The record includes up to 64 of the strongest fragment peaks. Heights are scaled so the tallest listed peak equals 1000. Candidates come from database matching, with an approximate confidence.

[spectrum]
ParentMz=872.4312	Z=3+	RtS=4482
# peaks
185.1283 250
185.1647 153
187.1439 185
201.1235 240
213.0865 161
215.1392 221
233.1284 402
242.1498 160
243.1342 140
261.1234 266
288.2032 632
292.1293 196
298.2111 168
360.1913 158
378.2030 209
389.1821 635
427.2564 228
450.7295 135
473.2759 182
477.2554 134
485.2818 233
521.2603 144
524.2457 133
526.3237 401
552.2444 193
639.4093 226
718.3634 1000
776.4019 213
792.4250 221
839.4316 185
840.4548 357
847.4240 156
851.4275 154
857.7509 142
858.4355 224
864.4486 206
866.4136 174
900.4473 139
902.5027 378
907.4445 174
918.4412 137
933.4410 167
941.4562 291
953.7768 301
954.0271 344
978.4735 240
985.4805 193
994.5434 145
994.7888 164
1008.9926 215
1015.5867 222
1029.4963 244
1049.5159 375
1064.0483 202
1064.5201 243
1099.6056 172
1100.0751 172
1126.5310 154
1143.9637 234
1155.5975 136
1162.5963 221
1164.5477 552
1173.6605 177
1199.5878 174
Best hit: SIFDGFRDFQTETIRQEQELR, tentative
Precursor neutral mass: 2614.272 Da
Marked peaks:
b2 201.1235
y2 288.2032
y13^2 839.4316
b15^2 907.4445
b19^2 1164.5477

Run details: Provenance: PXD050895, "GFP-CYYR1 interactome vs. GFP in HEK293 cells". Species sampled: Homo sapiens. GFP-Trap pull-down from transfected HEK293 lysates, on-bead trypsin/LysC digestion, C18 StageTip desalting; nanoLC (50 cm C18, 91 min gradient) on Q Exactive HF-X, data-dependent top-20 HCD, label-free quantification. The sample: strain: HEK293; material: cell lysate; extract: GFP-Trap affinity pull-down. The enzyme used for digestion was trypsin. The instrument was Q Exactive HF-X, and the fragmentation method was HCD.